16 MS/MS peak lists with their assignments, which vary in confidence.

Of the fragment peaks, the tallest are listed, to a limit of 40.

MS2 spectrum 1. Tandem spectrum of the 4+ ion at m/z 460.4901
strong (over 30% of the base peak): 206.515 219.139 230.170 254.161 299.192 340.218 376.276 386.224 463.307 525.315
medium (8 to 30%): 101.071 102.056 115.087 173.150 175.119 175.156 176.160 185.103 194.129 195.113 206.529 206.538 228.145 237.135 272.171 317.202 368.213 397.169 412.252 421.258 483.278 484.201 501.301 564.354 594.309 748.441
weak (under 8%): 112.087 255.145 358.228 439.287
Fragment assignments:
376.276	y_1
463.307	y_2
564.354	y_3
748.441	y_5
501.301	y_7 2+
317.202	b_1
484.201	b_2
386.224	b_2-H3PO4
483.278	b_3-H3PO4
101.071	immonium Q
102.056	immonium E
112.087	immonium R-NH3
230.170	intact tag
Peptide matches:
1) (tmt)-SS(ph)PEQPRPSTSK(tmt): 80%
2) (tmt)-S(ph)SPEQPRPSTSK(tmt): 20%
Protein's organism: Homo sapiens
Measured neutral mass: 1837.931 Da

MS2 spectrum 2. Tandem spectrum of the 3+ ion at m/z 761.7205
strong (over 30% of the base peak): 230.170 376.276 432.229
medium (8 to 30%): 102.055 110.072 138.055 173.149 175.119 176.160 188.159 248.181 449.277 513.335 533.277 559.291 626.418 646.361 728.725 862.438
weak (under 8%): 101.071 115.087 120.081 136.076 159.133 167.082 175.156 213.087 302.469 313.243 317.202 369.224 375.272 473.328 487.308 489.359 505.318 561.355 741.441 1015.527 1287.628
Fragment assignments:
376.276	y_1
513.335	y_2
626.418	y_3
741.441	y_4
449.277	y_5 2+
317.202	b_1
432.229	b_2
533.277	b_3
646.361	b_4
862.438	b_6
1287.628	b_10-H3PO4
728.725	precursor-H3PO4 3+
101.071	immonium Q
110.072	immonium H
230.170	intact tag
Peptide matches:
1) (tmt)-SDTLTDS(ph)QIDRDLHK(tmt) as its M+1 isotope: 95%
Theoretical neutral mass: 2281.1357 Da
Bond coverage: 10 of 14
Protein's organism: Homo sapiens
Measured neutral mass: 2282.140 Da (M+1 peak)

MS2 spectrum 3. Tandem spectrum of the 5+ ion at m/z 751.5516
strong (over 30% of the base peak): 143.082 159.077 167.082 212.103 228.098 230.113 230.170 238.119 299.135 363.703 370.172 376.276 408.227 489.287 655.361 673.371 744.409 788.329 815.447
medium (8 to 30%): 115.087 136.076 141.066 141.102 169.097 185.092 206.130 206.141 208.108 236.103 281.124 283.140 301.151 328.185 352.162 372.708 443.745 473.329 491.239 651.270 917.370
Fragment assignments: none
Peptide matches: no peptide assigned
Measured neutral mass: 3752.722 Da

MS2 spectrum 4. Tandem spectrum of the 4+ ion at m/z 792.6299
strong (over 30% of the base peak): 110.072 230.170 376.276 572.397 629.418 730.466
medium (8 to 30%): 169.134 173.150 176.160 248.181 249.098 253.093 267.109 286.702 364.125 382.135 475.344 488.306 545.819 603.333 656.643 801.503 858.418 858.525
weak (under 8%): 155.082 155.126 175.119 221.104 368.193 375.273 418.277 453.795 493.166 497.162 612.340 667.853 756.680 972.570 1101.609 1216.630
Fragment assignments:
376.276	y_1
475.344	y_2
572.397	y_3
286.702	y_3 2+
629.418	y_4
730.466	y_5
801.503	y_6
858.525	y_7
972.570	y_8
1101.609	y_9
1216.630	y_10
418.277	b_3 2+
453.795	b_4 2+
488.306	b_5-H3PO4 2+
545.819	b_6-H3PO4 2+
603.333	b_7-H3PO4 2+
667.853	b_8-H3PO4 2+
858.418	b_11-H3PO4 2+
155.082	internal GP
249.098	internal EH-H2O
253.093	internal HD
267.109	internal EH
364.125	internal DEH-H2O
382.135	internal DEH
497.162	internal DDEH
110.072	immonium H
230.170	intact tag
Peptide matches:
1) (tmt)-TK(tmt)FAS(ph)DDEHDEHDENGATGPVK(tmt) as its M+1 isotope: 90%
2) (tmt)-T(ph)K(tmt)FASDDEHDEHDENGATGPVK(tmt) as its M+1 isotope: 10%
Theoretical neutral mass: 3165.4861 Da
Bond coverage: 12 of 21
Protein's organism: Homo sapiens
Measured neutral mass: 3166.490 Da (M+1 peak)

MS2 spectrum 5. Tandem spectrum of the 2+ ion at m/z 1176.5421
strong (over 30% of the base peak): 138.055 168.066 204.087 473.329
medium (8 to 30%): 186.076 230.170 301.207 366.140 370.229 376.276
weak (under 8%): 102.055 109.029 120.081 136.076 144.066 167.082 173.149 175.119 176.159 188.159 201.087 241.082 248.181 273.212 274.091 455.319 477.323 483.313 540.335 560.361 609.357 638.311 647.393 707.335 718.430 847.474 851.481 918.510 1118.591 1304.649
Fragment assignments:
376.276	y_1
473.329	y_2
560.361	y_3
647.393	y_4
718.430	y_5
847.474	y_6
918.510	y_7
1118.591	y_9
1304.649	y_11
301.207	b_1
638.311	b_4
455.319	y_2-H2O
370.229	b_2-H3PO4
483.313	b_3-H3PO4
540.335	b_4-H3PO4
707.335	b_5-H3PO4
273.212	a_1
102.055	immonium E
230.170	intact tag
Peptide matches:
1) (tmt)-AS(ph)LGS(ph)LEGEAEAEASSPK(tmt) as its M+1 isotope: 99%
Theoretical neutral mass: 2350.0748 Da
Bond coverage: 11 of 17
Protein's organism: Homo sapiens
Measured neutral mass: 2351.070 Da (M+1 peak)

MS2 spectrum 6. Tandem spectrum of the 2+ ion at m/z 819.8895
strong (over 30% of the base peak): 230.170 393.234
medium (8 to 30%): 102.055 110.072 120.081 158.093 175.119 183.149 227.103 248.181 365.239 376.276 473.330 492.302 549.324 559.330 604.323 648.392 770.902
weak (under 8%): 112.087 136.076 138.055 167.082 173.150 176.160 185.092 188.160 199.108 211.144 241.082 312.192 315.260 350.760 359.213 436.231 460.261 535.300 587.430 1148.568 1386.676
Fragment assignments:
175.119	y_1
436.231	y_4
535.300	y_5
393.234	b_1
492.302	b_2
549.324	b_3
648.392	b_4
158.093	y_1-NH3
604.323	y_6-H3PO4
1148.568	y_12-H3PO4
365.239	a_1
770.902	precursor-H3PO4 2+
112.087	immonium R-NH3
120.081	immonium F
136.076	immonium Y
230.170	intact tag
Peptide matches:
1) (tmt)-YVGVSSDS(ph)VGGFR: 75%
2) (tmt)-YVGVSS(ph)DSVGGFR: 10%
3) (tmt)-YVGVS(ph)SDSVGGFR: 10%
Protein's organism: Homo sapiens
Measured neutral mass: 1637.764 Da

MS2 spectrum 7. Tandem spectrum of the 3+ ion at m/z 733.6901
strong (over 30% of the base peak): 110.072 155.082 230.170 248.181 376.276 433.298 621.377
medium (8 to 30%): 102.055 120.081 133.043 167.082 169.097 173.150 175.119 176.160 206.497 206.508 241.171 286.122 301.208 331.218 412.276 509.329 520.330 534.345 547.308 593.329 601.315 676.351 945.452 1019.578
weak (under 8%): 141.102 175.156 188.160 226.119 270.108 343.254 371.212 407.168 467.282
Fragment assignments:
376.276	y_1
433.298	y_2
520.330	y_3
621.377	y_4
1019.578	y_8
331.218	b_1
547.308	b_3-H3PO4
676.351	b_4-H3PO4
945.452	b_7-H3PO4
155.082	internal PG
270.108	internal PGD
286.122	internal PGM
407.168	internal PGDH
102.055	immonium E
110.072	immonium H
120.081	immonium F
230.170	intact tag
Peptide matches:
1) (tmt)-TFS(ph)EPGDHPGMLTSGK(tmt): 99%
Theoretical neutral mass: 2198.0485 Da
Bond coverage: 6 of 15
Protein's organism: Homo sapiens
Measured neutral mass: 2198.048 Da

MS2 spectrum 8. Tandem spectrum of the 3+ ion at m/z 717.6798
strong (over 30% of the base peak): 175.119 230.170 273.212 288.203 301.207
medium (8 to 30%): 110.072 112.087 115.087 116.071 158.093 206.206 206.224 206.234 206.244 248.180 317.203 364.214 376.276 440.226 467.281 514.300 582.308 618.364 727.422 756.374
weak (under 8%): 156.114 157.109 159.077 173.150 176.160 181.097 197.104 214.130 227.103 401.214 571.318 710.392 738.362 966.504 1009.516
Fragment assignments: none
Peptide matches: no confident match
Measured neutral mass: 2150.018 Da

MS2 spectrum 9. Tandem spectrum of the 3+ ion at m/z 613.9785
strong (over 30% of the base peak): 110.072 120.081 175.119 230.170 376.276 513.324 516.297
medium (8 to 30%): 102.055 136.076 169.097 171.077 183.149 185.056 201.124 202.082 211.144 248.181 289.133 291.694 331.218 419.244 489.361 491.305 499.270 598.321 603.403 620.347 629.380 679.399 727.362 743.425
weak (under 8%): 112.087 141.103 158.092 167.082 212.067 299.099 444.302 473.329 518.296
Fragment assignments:
175.119	y_1
419.244	y_3
516.297	y_4
629.380	y_5
743.425	y_6
331.218	b_1
444.302	b_2
158.092	y_1-NH3
289.133	y_2-NH3
499.270	y_4-NH3
513.324	b_3-H3PO4
112.087	immonium R-NH3
230.170	intact tag
Peptide matches:
1) (tmt)-TIS(ph)PSTSNNIPLMR: 95%
Theoretical neutral mass: 1838.9164 Da
Bond coverage: 7 of 13
Measured neutral mass: 1838.914 Da

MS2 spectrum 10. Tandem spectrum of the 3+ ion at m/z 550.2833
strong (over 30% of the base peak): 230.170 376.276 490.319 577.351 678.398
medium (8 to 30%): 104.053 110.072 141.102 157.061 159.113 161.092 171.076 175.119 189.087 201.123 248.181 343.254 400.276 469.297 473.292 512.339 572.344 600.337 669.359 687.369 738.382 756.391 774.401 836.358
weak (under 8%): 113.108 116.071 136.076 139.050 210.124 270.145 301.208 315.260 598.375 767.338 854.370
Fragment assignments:
376.276	y_1
490.319	y_2
577.351	y_3
678.398	y_4
343.254	b_1
400.276	b_2
473.292	y_2-NH3
469.297	b_3-H3PO4
600.337	b_4-H3PO4
687.369	b_5-H3PO4
767.338	b_5-H2O
774.401	b_6-H3PO4
854.370	b_6-H2O
315.260	a_1
161.092	internal TS-CO
171.076	internal TS-H2O
189.087	internal TS
201.123	internal VT
104.053	immonium M
230.170	intact tag
Peptide matches:
1) (tmt)-IGS(ph)MSSVTSNK(tmt): 95%
Theoretical neutral mass: 1647.8309 Da
Bond coverage: 6 of 10
Protein's organism: Homo sapiens
Measured neutral mass: 1647.828 Da

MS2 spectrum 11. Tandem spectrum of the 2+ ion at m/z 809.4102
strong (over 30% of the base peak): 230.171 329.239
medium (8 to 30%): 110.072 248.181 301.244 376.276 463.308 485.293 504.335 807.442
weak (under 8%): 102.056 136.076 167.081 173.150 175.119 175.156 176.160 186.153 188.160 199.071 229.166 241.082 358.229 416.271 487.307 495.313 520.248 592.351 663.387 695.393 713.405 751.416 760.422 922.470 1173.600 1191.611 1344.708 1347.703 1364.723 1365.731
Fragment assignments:
376.276	y_1
504.335	y_2
807.442	y_5
922.470	y_6
329.239	b_1
416.271	b_2
487.307	y_2-NH3
1191.611	y_9-H3PO4
485.293	b_3-H3PO4
713.405	b_5-H3PO4
301.244	a_1
760.422	precursor-H3PO4 2+
102.056	immonium E
230.171	intact tag
Peptide matches:
1) (tmt)-VSS(ph)IDSSEQK(tmt): 98%
Theoretical neutral mass: 1616.8064 Da
Bond coverage: 6 of 9
Protein's organism: Homo sapiens
Measured neutral mass: 1616.806 Da

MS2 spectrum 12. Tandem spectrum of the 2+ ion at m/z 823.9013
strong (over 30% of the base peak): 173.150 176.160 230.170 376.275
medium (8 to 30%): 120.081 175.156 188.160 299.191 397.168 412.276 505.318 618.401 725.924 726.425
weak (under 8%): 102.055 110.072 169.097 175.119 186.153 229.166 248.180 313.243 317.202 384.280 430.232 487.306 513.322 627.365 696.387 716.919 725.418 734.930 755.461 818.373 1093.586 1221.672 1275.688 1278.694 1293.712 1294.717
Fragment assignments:
376.275	y_1
505.318	y_2
618.401	y_3
755.461	y_4
397.168	b_1
487.306	y_2-H2O
412.276	b_2-H3PO4
513.322	b_3-H3PO4
627.365	b_4-H3PO4
102.055	immonium E
110.072	immonium H
230.170	intact tag
Peptide matches:
1) (tmt)-S(ph)LTNS(ph)HLEK(tmt): 90%
2) (tmt)-SLT(ph)NS(ph)HLEK(tmt): 5%
Theoretical neutral mass: 1645.7883 Da
Bond coverage: 5 of 8
Protein's organism: Homo sapiens
Measured neutral mass: 1645.788 Da

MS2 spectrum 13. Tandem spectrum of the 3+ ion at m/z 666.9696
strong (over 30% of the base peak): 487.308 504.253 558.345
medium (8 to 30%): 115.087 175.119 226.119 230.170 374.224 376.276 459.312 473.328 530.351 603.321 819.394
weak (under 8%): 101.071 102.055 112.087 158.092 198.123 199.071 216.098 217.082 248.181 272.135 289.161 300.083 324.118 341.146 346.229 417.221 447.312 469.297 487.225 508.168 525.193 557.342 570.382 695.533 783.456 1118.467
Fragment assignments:
175.119	y_1
289.161	y_2
417.221	y_3
504.253	y_4
603.321	y_5
819.394	y_7
374.224	b_2
487.308	b_3
558.345	b_4
783.456	b_6
158.092	y_1-NH3
272.135	y_2-NH3
487.225	y_4-NH3
1118.467	y_10-H3PO4
469.297	b_3-H2O
346.229	a_2
459.312	a_3
530.351	a_4
198.123	internal PQ-CO
199.071	internal SE-H2O
216.098	internal SQ
217.082	internal SE
226.119	internal PQ
341.146	internal PQD
101.071	immonium Q
102.055	immonium E
112.087	immonium R-NH3
230.170	intact tag
Peptide matches:
1) (tmt)-GSLAPQDS(ph)DSEVSQNR: 95%
Theoretical neutral mass: 1997.8894 Da
Bond coverage: 10 of 15
Protein's organism: Homo sapiens
Measured neutral mass: 1997.887 Da

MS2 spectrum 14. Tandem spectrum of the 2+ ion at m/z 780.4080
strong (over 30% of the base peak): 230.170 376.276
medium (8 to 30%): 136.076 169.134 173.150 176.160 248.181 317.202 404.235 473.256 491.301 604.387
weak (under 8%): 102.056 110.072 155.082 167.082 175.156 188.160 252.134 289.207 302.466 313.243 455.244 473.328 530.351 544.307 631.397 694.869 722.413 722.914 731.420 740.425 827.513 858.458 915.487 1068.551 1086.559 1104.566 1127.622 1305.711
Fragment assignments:
376.276	y_1
491.301	y_2
604.387	y_3
317.202	b_1
404.235	b_2
473.256	b_3-H3PO4
858.458	b_7-H3PO4
1086.559	b_9-H3PO4
289.207	a_1
731.420	precursor-H3PO4 2+
230.170	intact tag
Peptide matches:
1) (tmt)-SSS(ph)TGNLLDK(tmt): 80%
2) (tmt)-SSST(ph)GNLLDK(tmt): 15%
Protein's organism: Homo sapiens
Measured neutral mass: 1558.801 Da

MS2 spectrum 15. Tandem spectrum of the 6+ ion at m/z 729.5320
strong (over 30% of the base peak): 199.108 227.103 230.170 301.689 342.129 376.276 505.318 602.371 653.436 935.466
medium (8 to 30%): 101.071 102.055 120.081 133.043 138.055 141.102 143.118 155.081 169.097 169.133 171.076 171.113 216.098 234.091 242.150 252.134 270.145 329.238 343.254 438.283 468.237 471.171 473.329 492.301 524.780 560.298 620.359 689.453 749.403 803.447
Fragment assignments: none
Peptide matches: not identified
Measured neutral mass: 4371.148 Da

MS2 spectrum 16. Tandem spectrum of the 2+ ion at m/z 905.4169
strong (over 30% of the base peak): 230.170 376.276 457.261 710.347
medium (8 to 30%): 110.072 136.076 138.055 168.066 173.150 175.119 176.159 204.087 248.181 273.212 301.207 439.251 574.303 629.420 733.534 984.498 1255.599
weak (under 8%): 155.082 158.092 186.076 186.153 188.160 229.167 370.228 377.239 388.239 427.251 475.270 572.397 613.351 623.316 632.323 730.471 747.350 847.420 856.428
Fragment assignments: none
Peptide matches: no confident match
Measured neutral mass: 1808.819 Da

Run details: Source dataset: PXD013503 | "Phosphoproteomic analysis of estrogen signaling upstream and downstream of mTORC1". Material from Homo sapiens was analysed. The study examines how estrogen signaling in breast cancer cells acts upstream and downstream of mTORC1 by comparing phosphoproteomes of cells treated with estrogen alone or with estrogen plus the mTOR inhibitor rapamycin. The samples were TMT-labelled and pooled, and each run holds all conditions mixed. The mass spectrometer was Q Exactive.